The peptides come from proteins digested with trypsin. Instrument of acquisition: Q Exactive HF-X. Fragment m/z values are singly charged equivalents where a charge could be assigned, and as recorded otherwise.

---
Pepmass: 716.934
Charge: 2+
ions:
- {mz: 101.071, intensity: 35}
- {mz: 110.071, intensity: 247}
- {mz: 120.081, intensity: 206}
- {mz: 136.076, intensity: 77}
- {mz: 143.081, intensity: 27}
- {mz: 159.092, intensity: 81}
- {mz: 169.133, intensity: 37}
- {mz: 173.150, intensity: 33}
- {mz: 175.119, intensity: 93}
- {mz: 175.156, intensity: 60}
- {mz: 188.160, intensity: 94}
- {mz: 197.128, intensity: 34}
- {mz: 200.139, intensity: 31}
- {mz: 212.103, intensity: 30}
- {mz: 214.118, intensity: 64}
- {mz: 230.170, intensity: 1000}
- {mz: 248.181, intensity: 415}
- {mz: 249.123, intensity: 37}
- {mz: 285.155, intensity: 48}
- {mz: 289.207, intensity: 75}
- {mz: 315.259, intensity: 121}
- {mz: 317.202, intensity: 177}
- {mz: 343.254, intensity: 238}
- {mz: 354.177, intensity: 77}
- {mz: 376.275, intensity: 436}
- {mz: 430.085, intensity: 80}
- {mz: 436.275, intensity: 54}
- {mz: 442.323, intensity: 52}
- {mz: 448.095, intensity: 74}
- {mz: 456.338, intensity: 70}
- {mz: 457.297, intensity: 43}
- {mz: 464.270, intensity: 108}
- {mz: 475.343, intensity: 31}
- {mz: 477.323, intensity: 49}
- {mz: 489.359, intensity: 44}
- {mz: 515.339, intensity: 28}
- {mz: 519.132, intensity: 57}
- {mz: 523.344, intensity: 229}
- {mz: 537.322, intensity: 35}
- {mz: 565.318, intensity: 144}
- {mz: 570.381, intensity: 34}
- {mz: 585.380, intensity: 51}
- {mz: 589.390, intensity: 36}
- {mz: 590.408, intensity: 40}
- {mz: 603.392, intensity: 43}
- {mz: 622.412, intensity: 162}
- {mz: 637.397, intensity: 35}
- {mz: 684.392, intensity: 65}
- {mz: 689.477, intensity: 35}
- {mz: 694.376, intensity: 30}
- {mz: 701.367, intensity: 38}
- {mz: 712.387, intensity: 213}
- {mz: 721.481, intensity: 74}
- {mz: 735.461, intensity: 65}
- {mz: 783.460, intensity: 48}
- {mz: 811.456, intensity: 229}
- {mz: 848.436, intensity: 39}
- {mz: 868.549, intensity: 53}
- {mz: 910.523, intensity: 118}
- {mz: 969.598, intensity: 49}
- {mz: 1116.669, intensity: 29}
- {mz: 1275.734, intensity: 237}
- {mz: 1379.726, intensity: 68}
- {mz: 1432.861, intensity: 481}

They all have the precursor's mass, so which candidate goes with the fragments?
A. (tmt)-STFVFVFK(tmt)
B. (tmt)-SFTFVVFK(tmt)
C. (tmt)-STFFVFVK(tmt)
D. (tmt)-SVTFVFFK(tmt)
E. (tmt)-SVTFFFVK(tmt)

Result: B, (tmt)-SFTFVVFK(tmt). Match counts for b and y ions: 9 for A, 13 for B, 10 for C, 5 for D and 6 for E.

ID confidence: very high
Assigned peaks: 120.08 immonium F; 230.17 cleaved tag; 289.21 a1; 317.20 b1; 376.28 y1; 436.28 a2; 464.27 b2; 523.34 y2; 537.32 a3; 565.32 b3; 622.41 y3; 684.39 a4; 694.38 b4-H2O; 712.39 b4; 721.48 y4; 783.46 a5; 811.46 b5; 868.55 y5; 910.52 b6; 969.60 y6; 1116.67 y7; 1432.86 prec